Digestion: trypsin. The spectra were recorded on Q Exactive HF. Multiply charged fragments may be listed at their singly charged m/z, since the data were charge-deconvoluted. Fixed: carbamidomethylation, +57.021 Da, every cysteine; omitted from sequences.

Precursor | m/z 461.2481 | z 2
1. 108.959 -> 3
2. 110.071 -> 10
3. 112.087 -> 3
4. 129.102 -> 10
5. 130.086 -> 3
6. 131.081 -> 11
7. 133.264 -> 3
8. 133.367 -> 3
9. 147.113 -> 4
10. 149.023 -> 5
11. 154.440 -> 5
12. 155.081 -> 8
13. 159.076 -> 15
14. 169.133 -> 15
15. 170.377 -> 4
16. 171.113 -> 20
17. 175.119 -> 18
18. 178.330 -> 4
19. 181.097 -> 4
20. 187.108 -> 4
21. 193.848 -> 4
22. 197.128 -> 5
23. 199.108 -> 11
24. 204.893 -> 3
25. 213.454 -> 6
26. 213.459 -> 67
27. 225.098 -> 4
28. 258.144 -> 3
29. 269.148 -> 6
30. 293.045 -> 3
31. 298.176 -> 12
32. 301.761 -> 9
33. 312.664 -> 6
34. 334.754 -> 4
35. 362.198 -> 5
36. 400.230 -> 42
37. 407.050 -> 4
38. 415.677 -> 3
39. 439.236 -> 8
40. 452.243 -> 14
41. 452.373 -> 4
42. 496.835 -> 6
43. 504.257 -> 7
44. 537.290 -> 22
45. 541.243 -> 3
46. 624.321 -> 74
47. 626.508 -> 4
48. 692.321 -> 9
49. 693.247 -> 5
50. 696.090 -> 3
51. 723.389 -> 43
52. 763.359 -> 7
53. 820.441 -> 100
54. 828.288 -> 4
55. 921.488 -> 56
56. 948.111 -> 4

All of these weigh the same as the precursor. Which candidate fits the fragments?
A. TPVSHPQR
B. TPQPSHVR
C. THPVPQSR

The answer is A. Count the b and y ions that match: 11 for A, 5 for B and 2 for C.

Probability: 99%
Annotated peaks:
* 175.119 = y1
* 400.230 = y3
* 537.290 = y4
* 269.148 = y4^2
* 624.321 = y5
* 312.664 = y5^2
* 723.389 = y6
* 362.198 = y6^2
* 820.441 = y7
* 199.108 = b2
* 298.176 = b3
* 181.097 = b2-18
* 504.257 = b5-18
* 171.113 = a2
* 452.243 = p-18^2
* 921.488 = p
* 169.133 = int. PV-28
* 187.108 = int. VS
* 197.128 = int. PV
* 225.098 = int. SH
* 110.071 = immonium H
* 112.087 = immonium R-17